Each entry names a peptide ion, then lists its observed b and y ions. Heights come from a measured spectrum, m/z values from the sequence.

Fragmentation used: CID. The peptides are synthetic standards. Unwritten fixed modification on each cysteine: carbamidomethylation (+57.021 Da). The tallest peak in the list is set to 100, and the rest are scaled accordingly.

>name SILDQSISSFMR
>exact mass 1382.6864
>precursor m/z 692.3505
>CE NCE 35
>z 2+
627.29   100 <y5>
592.29   88 <y10(2+)>
827.41   47 <y7>
1070.49   40 <y9>
540.26   38 <y4>
740.38   37 <y6>
1183.58   29 <y10>
955.47   25 <y8>
557.29   24 <b5>
453.23   21 <y3>
644.33   18 <b6>
757.41   16 <b7>
844.44   14 <b8>
429.23   13 <b4>
306.16   12 <y2>
314.21   8 <b3>
1209.58   8 <b11>
931.47   5 <b9>
201.12   4 <b2>
478.24   4 <y8(2+)>
1078.54   4 <b10>
648.83   3 <y11(2+)>
535.75   2 <y9(2+)>

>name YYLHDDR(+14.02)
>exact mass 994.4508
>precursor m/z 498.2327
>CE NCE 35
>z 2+
669.33   100 <y5>
556.25   85 <y4>
335.17   69 <y5(2+)>
327.13   64 <b2>
304.16   46 <y2>
692.30   40 <b5>
419.19   32 <y3>
416.70   28 <y6(2+)>
278.63   25 <y4(2+)>
189.13   18 <y1>
807.33   16 <b6>
440.22   11 <b3>
577.28   11 <b4>
832.39   5 <y6>

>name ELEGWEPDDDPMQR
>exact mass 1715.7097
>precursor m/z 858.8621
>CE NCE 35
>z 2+
973.40   100 <y8>
1102.45   31 <y9>
744.32   23 <b6>
531.27   18 <y4>
841.37   15 <b7>
737.80   9 <y12(2+)>
1186.45   8 <b10>
1345.55   8 <y11>
615.28   7 <b5>
646.30   7 <y5>
794.34   5 <y13(2+)>
761.32   4 <y6>
372.18   3 <b3>
673.28   3 <y11(2+)>
1071.43   3 <b9>
438.68   2 <y7(2+)>
487.21   2 <y8(2+)>
551.73   2 <y9(2+)>
644.77   2 <y10(2+)>
876.35   2 <y7>
956.40   2 <b8>
1288.53   2 <y10>
1542.61   2 <b13>

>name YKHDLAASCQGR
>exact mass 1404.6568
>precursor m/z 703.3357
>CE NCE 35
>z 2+
557.76   100 <y10(2+)>
1114.51   46 <y10>
977.45   42 <y9>
862.42   39 <y8>
678.30   32 <y6>
749.34   28 <y7>
607.26   25 <y5>
657.34   21 <b5>
544.25   14 <b4>
292.17   12 <b2>
799.41   12 <b7>
621.80   9 <y11(2+)>
728.37   9 <b6>
520.23   7 <y4>
429.22   4 <b3>
886.44   3 <b8>
1174.53   2 <b10>
1231.55   2 <b11>
489.23   1 <y9(2+)>
523.74   1 <b9(2+)>

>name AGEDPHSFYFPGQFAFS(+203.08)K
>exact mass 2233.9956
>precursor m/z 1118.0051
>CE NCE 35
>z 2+
1151.48   100 <b10>
1004.41   53 <b9>
1084.53   38 <y8>
931.94   36 <y14(2+)>
841.35   34 <b8>
1231.60   19 <y9>
607.25   16 <b6>
694.28   16 <b7>
1394.66   15 <y10>
1433.61   12 <b13>
1651.72   12 <b15>
1798.79   11 <b16>
1580.68   9 <b14>
883.41   8 <y13(2+)>
1541.73   8 <y11>
899.90   7 <b16(2+)>
1628.76   7 <y12>
989.45   6 <y15(2+)>
826.36   5 <b15(2+)>
987.48   4 <y7>
1248.53   4 <b11>
655.33   3 <y4>
373.14   2 <b4>
584.29   2 <y3>
717.31   2 <b13(2+)>
790.84   2 <b14(2+)>
802.40   2 <y5>
1053.98   2 <y16(2+)>
1305.55   2 <b12>
437.22   1 <y2>
470.19   1 <b5>
930.46   1 <y6>

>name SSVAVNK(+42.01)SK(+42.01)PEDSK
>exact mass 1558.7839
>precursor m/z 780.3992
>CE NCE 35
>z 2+
575.27   100 <y5>
985.53   37 <b9>
1116.55   32 <y9>
832.40   25 <y7>
745.37   14 <y6>
1002.51   9 <y8>
728.39   8 <b7>
1215.62   8 <y10>
1326.65   8 <b12>
643.83   7 <y11(2+)>
693.37   7 <y12(2+)>
444.25   4 <b5>
815.43   4 <b8>
1211.63   4 <b11>
1286.66   4 <y11>
345.18   3 <b4>
349.17   3 <y3>
558.29   3 <b6>
608.31   3 <y10(2+)>
234.14   2 <y2>
274.14   2 <b3>
1413.69   2 <b13>
408.22   1 <b8(2+)>

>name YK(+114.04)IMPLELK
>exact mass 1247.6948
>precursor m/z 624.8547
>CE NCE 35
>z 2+
843.50   100 <y7>
599.38   43 <y5>
730.42   42 <y6>
519.29   26 <b3>
406.21   25 <b2>
989.51   19 <b7>
650.33   16 <b4>
260.20   10 <y2>
389.24   10 <y3>
543.32   10 <y8(2+)>
1102.60   7 <b8>
502.32   4 <y4>
860.47   4 <b6>
551.80   3 <b8(2+)>
374.20   1 <b5(2+)>
422.25   1 <y7(2+)>
495.26   1 <b7(2+)>

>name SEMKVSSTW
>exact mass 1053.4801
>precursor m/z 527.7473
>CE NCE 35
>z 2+
838.41   100 <y7>
850.40   86 <b8>
205.10   45 <y1>
217.08   41 <b2>
662.32   39 <b6>
707.37   26 <y6>
575.29   21 <b5>
393.18   20 <y3>
306.14   15 <y2>
579.28   14 <y5>
480.21   13 <y4>
749.35   13 <b7>
476.22   12 <b4>
348.12   10 <b3>
375.18   5 <b7(2+)>
419.71   4 <y7(2+)>
288.15   2 <b5(2+)>
425.70   2 <b8(2+)>
484.23   2 <y8(2+)>

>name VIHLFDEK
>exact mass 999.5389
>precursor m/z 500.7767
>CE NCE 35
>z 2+
394.70   100 <y6(2+)>
725.40   41 <b6>
788.39   36 <y6>
651.33   21 <y5>
276.16   19 <y2>
350.22   17 <b3>
538.25   13 <y4>
451.24   10 <y7(2+)>
463.30   8 <b4>
854.44   7 <b7>
213.16   4 <b2>
326.17   4 <y5(2+)>
391.18   3 <y3>
610.37   3 <b5>
147.11   1 <y1>
901.48   1 <y7>

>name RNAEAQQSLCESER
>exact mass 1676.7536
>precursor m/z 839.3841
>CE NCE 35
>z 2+
1207.54   100 <y10>
1503.65   90 <b13>
1287.57   87 <b11>
793.35   74 <y6>
998.50   61 <b9>
1521.66   55 <y13>
471.23   52 <b4>
391.19   48 <y3>
798.39   48 <b7>
670.33   35 <b6>
1407.62   29 <y12>
885.42   23 <b8>
1158.53   23 <b10>
880.38   19 <y7>
443.21   16 <b8(2+)>
542.27   16 <b5>
680.27   16 <y5>
1008.44   16 <y8>
1136.50   13 <y9>
1374.61   13 <b12>
520.24   10 <y4>
1336.58   10 <y11>
342.19   6 <b3>
271.15   3 <b2>

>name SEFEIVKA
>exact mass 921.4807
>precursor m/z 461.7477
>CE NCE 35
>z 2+
706.41   100 <y6>
705.35   44 <b6>
217.08   35 <b2>
417.22   27 <b7(2+)>
218.15   21 <y2>
559.34   15 <y5>
430.30   10 <y4>
606.28   10 <b5>
317.22   9 <y3>
353.71   9 <y6(2+)>
364.15   7 <b3>
493.19   7 <b4>
833.44   5 <b7>

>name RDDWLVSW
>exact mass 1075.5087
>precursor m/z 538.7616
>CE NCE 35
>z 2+
785.39   100 <b6>
292.13   75 <y2>
872.43   33 <b7>
205.10   23 <y1>
686.33   16 <b5>
391.20   11 <y3>
436.72   8 <b7(2+)>
504.28   3 <y4>
573.24   3 <b4>
387.16   1 <b3>
393.20   1 <b6(2+)>

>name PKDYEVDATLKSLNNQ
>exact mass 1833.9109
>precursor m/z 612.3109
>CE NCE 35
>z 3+
844.93   100 <b15(2+)>
730.89   91 <b13(2+)>
787.91   76 <b14(2+)>
732.36   32 <b6>
566.78   28 <b10(2+)>
703.37   26 <y6>
630.83   22 <b11(2+)>
575.28   17 <y5>
375.16   15 <y3>
510.24   13 <b9(2+)>
552.29   10 <y10(2+)>
424.20   9 <b7(2+)>
674.34   9 <b12(2+)>
816.46   9 <y7>
459.71   8 <b8(2+)>
504.25   8 <b4>
261.12   7 <y2>
918.42   7 <b8>
488.25   6 <y4>
847.38   6 <b7>
917.51   5 <y8>
366.68   4 <b6(2+)>
601.82   4 <y11(2+)>
633.29   4 <b5>
226.15   3 <b2>
341.18   3 <b3>
1019.47   3 <b9>
1132.55   3 <b10>
408.73   2 <y7(2+)>
494.77   2 <y9(2+)>
747.88   2 <y13(2+)>
805.39   1 <y14(2+)>
988.54   1 <y9>

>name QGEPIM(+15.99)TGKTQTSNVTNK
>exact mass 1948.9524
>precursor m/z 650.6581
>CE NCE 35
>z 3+
639.84   100 <y12(2+)>
818.42   99 <y15(2+)>
713.35   36 <y13(2+)>
763.39   23 <y7>
882.94   15 <y16(2+)>
589.31   13 <y11(2+)>
662.35   12 <y6>
992.50   10 <y9>
315.13   8 <b3>
362.20   7 <y3>
891.45   6 <y8>
902.43   6 <b17(2+)>
496.75   5 <y9(2+)>
575.31   5 <y5>
769.90   5 <y14(2+)>
911.45   5 <y17(2+)>
461.27   4 <y4>
644.81   4 <b12(2+)>
261.16   2 <y2>
479.74   2 <b9(2+)>
560.80   2 <y10(2+)>
594.29   2 <b11(2+)>
745.35   2 <b14(2+)>
382.20   1 <y7(2+)>
525.27   1 <b5>
530.26   1 <b10(2+)>
672.30   1 <b6>
773.35   1 <b7>